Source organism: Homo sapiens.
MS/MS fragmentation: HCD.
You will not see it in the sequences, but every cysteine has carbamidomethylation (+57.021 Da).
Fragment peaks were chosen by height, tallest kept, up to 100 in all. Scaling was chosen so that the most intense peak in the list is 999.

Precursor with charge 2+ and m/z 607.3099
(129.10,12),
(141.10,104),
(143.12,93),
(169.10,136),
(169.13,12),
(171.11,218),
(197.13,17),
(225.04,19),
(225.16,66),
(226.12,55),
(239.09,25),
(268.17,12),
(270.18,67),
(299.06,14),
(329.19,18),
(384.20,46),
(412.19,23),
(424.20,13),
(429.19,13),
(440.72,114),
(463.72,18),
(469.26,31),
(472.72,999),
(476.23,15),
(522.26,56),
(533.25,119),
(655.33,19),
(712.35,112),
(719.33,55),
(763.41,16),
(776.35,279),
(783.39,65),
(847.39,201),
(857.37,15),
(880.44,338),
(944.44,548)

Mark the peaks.
mz,ion
329.19,y3
476.23,y4
533.25,y5
719.33,y6
776.35,y7
847.39,y8
424.20,y8++
944.44,y9
472.72,y9++
522.26,y10++
171.11,b2
270.18,b3
655.33,y6-CH4SO
712.35,y7-CH4SO
783.39,y8-CH4SO
880.44,y9-CH4SO
440.72,y9-CH4SO++
143.12,a2
141.10,internal PA-CO
169.10,internal PA
169.13,internal VP-CO
197.13,internal VP
226.12,internal PAG
268.17,internal VPA

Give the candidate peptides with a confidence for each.
GLVPAGWGM[+15.9949]GPR [confident]

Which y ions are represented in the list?
y3, y4, y5, y6, y7, y8, y9 and y10.